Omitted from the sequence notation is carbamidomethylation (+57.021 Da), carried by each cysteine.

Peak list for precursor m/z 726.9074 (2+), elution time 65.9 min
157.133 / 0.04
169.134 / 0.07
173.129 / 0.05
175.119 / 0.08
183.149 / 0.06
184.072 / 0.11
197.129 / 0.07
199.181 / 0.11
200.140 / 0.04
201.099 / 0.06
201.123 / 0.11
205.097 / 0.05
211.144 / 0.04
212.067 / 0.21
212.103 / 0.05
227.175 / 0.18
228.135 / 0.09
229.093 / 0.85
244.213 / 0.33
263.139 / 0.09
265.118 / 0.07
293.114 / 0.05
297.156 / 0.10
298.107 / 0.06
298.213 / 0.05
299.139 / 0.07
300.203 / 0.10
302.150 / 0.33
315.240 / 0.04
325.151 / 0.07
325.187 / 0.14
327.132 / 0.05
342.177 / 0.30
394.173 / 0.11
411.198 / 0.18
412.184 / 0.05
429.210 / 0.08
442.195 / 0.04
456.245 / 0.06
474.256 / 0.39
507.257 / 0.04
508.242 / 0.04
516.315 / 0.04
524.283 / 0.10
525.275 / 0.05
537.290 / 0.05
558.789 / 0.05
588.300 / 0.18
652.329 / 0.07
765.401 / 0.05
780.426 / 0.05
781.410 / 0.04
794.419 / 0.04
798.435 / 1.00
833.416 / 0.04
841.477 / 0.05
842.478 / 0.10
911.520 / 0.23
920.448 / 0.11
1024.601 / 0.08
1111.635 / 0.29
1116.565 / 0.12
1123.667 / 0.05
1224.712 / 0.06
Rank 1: NNISLIPINPTEK, 0.99
Mods: none
Theoretical neutral mass: 1451.7984 Da
Precursor error: +1.3 ppm
Explained intensity: 66%
Backbone bonds with an ion: 7 of 12
Protein: Rap/Ran GTPase-activating protein, putative (EHI_155710, C4LWC0)
Organism: Entamoeba histolytica
Observed mass: 1451.800 Da
Ion assignments: 173.129: IS-CO internal, 183.149: IP-CO internal, 199.181: LI-CO internal, 200.140: NI-CO internal, 201.099: a2, 201.123: IS internal, 211.144: IP internal, 212.067: b2-NH3, 212.103: NP internal, 227.175: LI internal, 228.135: NI internal, 229.093: b2, 325.151: b3-NH3, 325.187: PIN internal, 342.177: b3, 411.198: b4-H2O, 412.184: b4-NH3, 429.210: b4, 442.195: NPTE internal, 456.245: y4-H2O, 474.256: y4, 524.283: b5-H2O, 588.300: y5, 652.329: PINPTE internal, 780.426: y7-H2O, 781.410: y7-NH3, 798.435: y7, 911.520: y8, 1024.601: y9, 1111.635: y10, 1224.712: y11

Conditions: Source species: Entamoeba histolytica HM-1:IMSS. Sample details: strain: HM-1:IMSS; material: trophozoites; genotype: HA-EhRacM overexpression; treatment: DSP crosslinking; medium: BIS medium; extract: anti-HA co-immunoprecipitation eluate. Digested with trypsin. Instrument | Orbitrap Fusion Lumos.